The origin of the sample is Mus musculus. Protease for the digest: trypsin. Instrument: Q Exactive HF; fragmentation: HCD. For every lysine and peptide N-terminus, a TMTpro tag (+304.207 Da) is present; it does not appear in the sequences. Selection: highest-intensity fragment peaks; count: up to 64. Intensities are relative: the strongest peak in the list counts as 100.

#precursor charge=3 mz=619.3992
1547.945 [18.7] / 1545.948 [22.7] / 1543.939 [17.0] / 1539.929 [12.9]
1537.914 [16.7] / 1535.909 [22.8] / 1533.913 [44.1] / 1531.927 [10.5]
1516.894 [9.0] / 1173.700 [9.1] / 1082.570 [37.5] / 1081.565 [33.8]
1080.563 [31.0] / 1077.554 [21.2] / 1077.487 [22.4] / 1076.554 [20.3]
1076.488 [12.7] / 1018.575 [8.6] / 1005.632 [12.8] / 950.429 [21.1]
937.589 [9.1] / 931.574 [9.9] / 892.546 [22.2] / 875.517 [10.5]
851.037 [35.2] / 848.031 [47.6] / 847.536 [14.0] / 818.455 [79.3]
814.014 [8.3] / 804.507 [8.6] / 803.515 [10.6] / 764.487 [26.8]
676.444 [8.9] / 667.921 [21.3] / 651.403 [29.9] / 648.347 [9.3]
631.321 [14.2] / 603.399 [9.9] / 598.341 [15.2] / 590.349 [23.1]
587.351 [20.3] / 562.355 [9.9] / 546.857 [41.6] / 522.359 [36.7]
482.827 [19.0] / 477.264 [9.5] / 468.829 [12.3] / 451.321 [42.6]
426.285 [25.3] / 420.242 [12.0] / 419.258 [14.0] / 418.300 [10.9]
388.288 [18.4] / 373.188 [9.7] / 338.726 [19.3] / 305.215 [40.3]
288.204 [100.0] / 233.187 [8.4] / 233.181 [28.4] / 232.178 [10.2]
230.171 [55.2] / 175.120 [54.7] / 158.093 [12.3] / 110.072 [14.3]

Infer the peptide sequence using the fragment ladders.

Precursor neutral mass is 1855.176 Da (m/z 619.3992, charge state 3+).

The y ions, taken from the C-terminus, build up from water plus a proton (19.018):
y1 451.321: +432.303 = K(+304.21)
y2 522.359: +71.038 = A
y3 651.403: +129.044 = E
y4 764.487: +113.084 = L/I
y5 892.546: +128.059 = Q
y6 1005.632: +113.086 = L/I
Spacing between the final y ion and MH+: 850.55 = a gap, perhaps K(+304.21) + N, after taking off the terminal +304.21

Together the steps give [850.55 Da]LQLEAK, with each open stretch written as its mass. L stands for leucine or isoleucine, which have the same mass.

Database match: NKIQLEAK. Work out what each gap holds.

850.55: [TMTpro]-NK[TMTpro], 850.552 by calculation
The peptide's calculated mass is 1855.171 Da.

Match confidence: 99%
Peaks accounted for: 451.321: y1+; 522.359: y2+; 651.403: y3+; 764.487: y4+; 892.546: y5+; 1005.632: y6+; 419.258: b1+; 426.285: b2++; 482.827: b3++; 546.857: b4++; 603.399: b5++; 667.921: b6++; 875.517: y5-NH3+; 305.215: intact tag